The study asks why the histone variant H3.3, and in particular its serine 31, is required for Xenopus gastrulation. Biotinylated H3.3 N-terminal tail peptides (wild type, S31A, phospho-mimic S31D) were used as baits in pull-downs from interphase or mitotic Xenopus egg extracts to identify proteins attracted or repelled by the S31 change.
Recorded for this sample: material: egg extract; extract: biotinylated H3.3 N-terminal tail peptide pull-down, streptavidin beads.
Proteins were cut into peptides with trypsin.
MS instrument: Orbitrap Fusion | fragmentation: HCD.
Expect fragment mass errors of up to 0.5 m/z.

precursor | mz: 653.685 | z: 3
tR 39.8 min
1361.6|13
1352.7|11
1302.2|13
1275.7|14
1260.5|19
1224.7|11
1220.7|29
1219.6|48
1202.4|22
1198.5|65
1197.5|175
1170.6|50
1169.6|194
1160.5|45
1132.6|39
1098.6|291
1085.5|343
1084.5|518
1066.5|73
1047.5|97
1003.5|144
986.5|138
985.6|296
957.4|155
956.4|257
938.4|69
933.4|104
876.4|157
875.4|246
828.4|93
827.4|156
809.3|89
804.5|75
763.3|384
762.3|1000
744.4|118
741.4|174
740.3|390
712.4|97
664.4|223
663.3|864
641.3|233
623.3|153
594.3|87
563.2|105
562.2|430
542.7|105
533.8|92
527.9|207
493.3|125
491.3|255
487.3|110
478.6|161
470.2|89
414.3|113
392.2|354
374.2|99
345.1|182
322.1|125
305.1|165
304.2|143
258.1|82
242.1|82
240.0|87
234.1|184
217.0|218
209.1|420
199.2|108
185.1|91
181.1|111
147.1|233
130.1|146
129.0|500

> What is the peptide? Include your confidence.
KPSSGPSVSEQIVTAVSASK
Est. probability: 0.99

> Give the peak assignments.
129.0 is y1-H2O | 147.1 is y1 | 209.1 is b2-NH3 | 217.0 is y2-NH3 | 234.1 is y2 | 305.1 is y3 | 374.2 is y4-H2O | 392.2 is y4 | 414.3 is b9++ | 470.2 is b10-NH3++ or b10-H2O++ | 478.6 is b10++ | 491.3 is y5 | 493.3 is y10-H2O++ | 533.8 is b11-H2O++ | 542.7 is b11++ | 562.2 is y6 | 563.2 is y6 M+1 | 623.3 is b7-H2O | 641.3 is b7 | 663.3 is y7 | 664.4 is y7 M+1 | 740.3 is b8 | 741.4 is b8 M+1 | 744.4 is y8-H2O | 762.3 is y8 | 763.3 is y8 M+1 | 809.3 is b9-H2O | 827.4 is b9 | 828.4 is b9 M+1 | 875.4 is y9 | 876.4 is y9 M+1 | 938.4 is b10-H2O | 956.4 is b10 | 957.4 is b10 M+1 | 1003.5 is y10 | 1066.5 is b11-H2O | 1084.5 is b11 | 1085.5 is b11 M+1 | 1132.6 is y11 | 1197.5 is b12 | 1198.5 is b12 M+1 | 1219.6 is y12 | 1220.7 is y12 M+1

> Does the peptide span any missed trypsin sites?
No missed cleavages.

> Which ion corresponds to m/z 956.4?
What appears at m/z 956.4 is b10, namely the first 10 residues (KPSSGPSVSE), charge 1+.